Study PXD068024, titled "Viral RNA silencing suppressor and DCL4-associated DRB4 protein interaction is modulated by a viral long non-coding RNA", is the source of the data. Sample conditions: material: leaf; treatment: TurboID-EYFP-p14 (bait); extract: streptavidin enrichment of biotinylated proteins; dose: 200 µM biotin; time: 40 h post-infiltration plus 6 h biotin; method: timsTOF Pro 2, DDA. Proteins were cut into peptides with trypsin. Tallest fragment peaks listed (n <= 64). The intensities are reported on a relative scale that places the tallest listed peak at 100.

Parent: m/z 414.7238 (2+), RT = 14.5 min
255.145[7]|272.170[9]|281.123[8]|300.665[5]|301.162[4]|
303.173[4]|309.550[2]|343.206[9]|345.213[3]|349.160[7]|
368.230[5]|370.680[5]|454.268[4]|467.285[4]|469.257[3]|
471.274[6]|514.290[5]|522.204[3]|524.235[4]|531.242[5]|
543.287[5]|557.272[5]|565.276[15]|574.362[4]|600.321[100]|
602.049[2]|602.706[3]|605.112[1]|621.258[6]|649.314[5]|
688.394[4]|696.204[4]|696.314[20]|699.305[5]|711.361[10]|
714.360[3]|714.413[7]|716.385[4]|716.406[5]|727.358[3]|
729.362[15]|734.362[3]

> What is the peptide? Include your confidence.
1. VEWAAPR | 95%

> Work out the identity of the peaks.
255.15: y2-17, 272.17: y2, 300.67: y5(2+), 343.21: y3, 557.27: b5, 600.32: y5, 729.36: y6